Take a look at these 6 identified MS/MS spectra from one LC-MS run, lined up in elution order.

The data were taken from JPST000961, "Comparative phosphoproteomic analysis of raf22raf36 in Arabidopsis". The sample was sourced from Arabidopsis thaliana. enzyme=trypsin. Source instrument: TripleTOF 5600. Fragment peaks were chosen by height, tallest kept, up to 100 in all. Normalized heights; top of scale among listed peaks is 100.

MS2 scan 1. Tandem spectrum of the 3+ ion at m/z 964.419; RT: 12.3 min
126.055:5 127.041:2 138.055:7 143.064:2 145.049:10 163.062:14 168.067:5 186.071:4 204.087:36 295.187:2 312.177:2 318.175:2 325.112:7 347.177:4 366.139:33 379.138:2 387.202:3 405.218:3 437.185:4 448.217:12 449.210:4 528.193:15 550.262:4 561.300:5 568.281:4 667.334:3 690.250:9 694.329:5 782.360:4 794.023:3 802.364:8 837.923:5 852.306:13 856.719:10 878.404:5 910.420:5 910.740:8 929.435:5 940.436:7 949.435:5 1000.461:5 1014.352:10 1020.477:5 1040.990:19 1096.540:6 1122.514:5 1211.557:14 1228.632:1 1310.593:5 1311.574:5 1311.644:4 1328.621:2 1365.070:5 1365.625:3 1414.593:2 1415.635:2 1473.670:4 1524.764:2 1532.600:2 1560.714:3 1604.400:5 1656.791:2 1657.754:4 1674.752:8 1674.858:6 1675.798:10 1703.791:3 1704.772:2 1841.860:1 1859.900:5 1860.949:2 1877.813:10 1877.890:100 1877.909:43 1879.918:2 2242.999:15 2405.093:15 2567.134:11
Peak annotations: 138.055: HexNAc fragment, 168.067: HexNAc-2H2O, 204.087: HexNAc, 318.175: b3, 366.139: HexHexNAc, 387.202: b4-H2O, 405.218: b4, 448.217: y4, 528.193: Hex2HexNAc, 550.262: b5-H2O, 561.300: y5, 568.281: b5, 667.334: b6, 694.329: Y2^3+, 782.360: b7, 802.364: Y4^3+, 837.923: Y0^2+, 929.435: b8, 1000.461: b9, 1040.990: Y2^2+, 1311.644: b12-NH3, 1877.890: Y1, 2242.999: Y3, 2405.093: Y4, 2567.134: Y5
Putative IDs:
  FGLSYVDFAN(HexNAc2Hex5)ITGDR, 90%
Theoretical neutral mass: 2890.2278 Da
Cleavages seen: 9 of 14
Observed mass: 2890.235 Da

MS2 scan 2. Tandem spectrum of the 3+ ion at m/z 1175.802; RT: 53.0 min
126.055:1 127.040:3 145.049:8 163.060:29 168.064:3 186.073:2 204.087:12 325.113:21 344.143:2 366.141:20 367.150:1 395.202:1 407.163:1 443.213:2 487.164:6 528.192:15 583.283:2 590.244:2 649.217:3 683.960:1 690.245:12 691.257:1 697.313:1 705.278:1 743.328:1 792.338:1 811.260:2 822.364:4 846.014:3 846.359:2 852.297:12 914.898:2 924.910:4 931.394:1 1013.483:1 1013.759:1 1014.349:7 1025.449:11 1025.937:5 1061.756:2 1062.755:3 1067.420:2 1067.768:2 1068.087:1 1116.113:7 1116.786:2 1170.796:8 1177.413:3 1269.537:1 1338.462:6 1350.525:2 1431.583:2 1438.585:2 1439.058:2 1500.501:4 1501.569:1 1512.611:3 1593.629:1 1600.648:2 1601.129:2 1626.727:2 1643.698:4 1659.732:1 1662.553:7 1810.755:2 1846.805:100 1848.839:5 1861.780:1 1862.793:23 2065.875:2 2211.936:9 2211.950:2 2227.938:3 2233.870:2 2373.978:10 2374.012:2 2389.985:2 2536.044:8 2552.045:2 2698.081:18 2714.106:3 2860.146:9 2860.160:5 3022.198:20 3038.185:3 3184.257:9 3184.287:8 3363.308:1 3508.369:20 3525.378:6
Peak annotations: 168.064: HexNAc-2H2O, 186.073: HexNAc-H2O, 204.087: HexNAc, 344.143: b3, 366.141: HexHexNAc, 395.202: y3, 443.213: b4, 528.192: Hex2HexNAc, 583.283: y5, 590.244: b5, 683.960: Y2^3+, 697.313: y6, 705.278: b6, 822.364: Y0^2+, 846.014: Y5^3+, 1025.449: Y2^2+, 1643.698: Y0, 1846.805: Y1, 2211.936: Y3, 2373.978: Y4, 2536.044: Y5, 3525.378: parent
Putative IDs:
  DIDVM(ox)DELNSTGYR with an N-glycan of about 1882 Da, composition not settled, 90%
Observed mass: 3524.384 Da

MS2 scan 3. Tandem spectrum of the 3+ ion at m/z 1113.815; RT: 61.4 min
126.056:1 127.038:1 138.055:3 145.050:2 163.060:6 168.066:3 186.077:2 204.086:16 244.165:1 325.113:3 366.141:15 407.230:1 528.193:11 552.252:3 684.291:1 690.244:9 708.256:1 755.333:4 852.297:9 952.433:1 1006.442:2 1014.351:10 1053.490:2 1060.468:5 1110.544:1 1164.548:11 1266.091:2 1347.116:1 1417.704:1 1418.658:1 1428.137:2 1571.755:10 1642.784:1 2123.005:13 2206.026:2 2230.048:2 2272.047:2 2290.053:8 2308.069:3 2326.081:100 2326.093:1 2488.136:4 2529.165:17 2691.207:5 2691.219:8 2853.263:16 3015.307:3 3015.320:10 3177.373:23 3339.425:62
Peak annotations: 138.055: HexNAc fragment, 168.066: HexNAc-2H2O, 186.077: HexNAc-H2O, 204.086: HexNAc, 244.165: y2, 366.141: HexHexNAc, 407.230: y3, 528.193: Hex2HexNAc, 552.252: b6, 1571.755: y14, 1642.784: y15, 2123.005: Y0, 2326.081: Y1, 2529.165: Y2, 2691.207: Y3, 2853.263: Y4, 3015.320: Y5, 3339.425: parent
Putative IDs:
  N(HexNAc2Hex5)ATGHAPGPPFNAASYYYPK, 90%
Theoretical neutral mass: 3338.4137 Da
Cleavages seen: 4 of 19
Observed mass: 3338.423 Da

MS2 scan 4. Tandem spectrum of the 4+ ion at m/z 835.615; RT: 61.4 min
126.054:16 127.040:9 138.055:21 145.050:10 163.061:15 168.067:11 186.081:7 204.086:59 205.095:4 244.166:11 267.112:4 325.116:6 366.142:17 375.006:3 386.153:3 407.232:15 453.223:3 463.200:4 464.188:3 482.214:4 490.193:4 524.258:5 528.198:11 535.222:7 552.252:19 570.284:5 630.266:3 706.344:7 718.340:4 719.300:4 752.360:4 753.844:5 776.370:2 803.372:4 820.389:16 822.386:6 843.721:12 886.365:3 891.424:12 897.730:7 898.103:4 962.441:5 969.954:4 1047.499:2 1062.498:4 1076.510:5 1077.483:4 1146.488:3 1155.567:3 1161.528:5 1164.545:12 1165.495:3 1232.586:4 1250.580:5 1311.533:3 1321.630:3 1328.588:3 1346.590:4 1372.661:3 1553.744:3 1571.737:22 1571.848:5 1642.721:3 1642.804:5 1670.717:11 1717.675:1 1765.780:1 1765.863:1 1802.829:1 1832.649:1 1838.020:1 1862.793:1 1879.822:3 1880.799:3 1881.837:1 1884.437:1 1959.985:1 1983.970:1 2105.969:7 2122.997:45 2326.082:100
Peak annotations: 138.055: HexNAc fragment, 168.067: HexNAc-2H2O, 204.086: HexNAc, 244.166: y2, 366.142: HexHexNAc, 407.232: y3, 463.200: b5-H2O, 464.188: b5-NH3, 490.193: internal YYY, 524.258: b11^2+, 528.198: Hex2HexNAc, 535.222: b6-NH3, 552.252: b6, 570.284: y4, 803.372: b9, 820.389: y6, 843.721: Y2^3+, 891.424: y7, 897.730: Y3^3+, 1047.499: b11, 1076.510: y9, 1161.528: b12, 1232.586: b13, 1372.661: b15-H2O, 1553.744: y14-H2O, 1571.737: y14, 1642.804: y15, 1862.793: b18-NH3, 1879.822: b18, 2122.997: Y0, 2326.082: Y1
Putative IDs:
  N(HexNAc2Hex5)ATGHAPGPPFNAASYYYPK, 90%
Theoretical neutral mass: 3338.4137 Da
Cleavages seen: 10 of 19
Observed mass: 3338.431 Da

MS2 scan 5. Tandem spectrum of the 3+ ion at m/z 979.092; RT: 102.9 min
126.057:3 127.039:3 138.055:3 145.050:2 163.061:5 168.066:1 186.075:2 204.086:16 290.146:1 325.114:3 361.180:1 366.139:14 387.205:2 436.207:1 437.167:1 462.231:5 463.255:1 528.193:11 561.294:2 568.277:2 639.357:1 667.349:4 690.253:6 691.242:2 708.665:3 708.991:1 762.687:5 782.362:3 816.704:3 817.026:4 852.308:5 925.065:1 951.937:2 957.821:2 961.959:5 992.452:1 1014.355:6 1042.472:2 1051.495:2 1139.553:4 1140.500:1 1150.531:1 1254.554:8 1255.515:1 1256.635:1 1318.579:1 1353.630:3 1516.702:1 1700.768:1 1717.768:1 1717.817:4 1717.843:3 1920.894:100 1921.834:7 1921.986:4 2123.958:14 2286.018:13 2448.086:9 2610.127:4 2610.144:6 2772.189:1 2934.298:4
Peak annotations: 138.055: HexNAc fragment, 168.066: HexNAc-2H2O, 186.075: HexNAc-H2O, 204.086: HexNAc, 290.146: y2, 361.180: y3, 366.139: HexHexNAc, 387.205: b4-H2O, 462.231: y4, 463.255: internal LSYV, 528.193: Hex2HexNAc, 561.294: y5, 568.277: b5, 667.349: b6, 708.665: Y2^3+, 762.687: Y3^3+, 782.362: b7, 816.704: Y4^3+, 1051.495: y9, 1140.500: b10-NH3, 1150.531: y10, 1717.817: Y0, 1920.894: Y1, 2123.958: Y2, 2286.018: Y3, 2448.086: Y4, 2610.127: Y5
Putative IDs:
  FGLSYVDFNN(HexNAc2Hex5)VTADR isolated at M+1, 90%
Theoretical neutral mass: 2933.2336 Da
Cleavages seen: 7 of 14
Observed mass: 2934.254 Da (M+1 peak)

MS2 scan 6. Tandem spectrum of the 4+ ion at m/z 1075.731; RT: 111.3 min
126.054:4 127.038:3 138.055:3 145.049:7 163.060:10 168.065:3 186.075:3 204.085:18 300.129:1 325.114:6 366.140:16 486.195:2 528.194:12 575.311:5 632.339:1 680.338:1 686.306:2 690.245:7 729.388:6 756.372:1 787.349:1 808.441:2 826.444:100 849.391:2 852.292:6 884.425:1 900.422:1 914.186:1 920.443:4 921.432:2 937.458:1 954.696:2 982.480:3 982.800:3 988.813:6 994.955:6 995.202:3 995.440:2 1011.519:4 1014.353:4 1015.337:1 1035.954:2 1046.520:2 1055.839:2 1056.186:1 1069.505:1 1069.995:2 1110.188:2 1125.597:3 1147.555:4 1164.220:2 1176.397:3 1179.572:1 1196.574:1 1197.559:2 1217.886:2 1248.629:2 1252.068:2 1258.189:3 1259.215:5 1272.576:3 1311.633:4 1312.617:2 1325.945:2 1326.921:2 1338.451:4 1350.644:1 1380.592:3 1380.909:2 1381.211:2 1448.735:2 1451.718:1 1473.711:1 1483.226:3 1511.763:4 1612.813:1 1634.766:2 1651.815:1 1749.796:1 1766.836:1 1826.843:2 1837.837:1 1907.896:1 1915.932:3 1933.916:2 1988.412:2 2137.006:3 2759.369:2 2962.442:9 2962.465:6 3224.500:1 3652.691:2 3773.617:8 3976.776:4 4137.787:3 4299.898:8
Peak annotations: 138.055: HexNAc fragment, 168.065: HexNAc-2H2O, 186.075: HexNAc-H2O, 204.085: HexNAc, 300.129: internal NGQ, 366.140: HexHexNAc, 528.194: Hex2HexNAc, 575.311: y5, 632.339: y6, 729.388: y7, 756.372: y15^2+, 808.441: y8-H2O, 826.444: y8, 849.391: b8, 920.443: b9, 1011.519: y10, 1055.839: Y2^3+, 1147.555: b11, 1179.572: y12-NH3, 1217.886: Y5^3+, 1248.629: b12, 1311.633: y13, 1448.735: b14, 1511.763: y15, 1612.813: y16, 1634.766: b16, 1915.932: b19-H2O, 1933.916: b19, 2759.369: Y0, 2962.442: Y1, 4299.898: parent
Putative IDs:
  LTAM(ox)TDSLAN(HexNAc2Hex7)LTSLDANGQPPGPPFSK, 90%
Theoretical neutral mass: 4298.8769 Da
Cleavages seen: 11 of 26
Observed mass: 4298.895 Da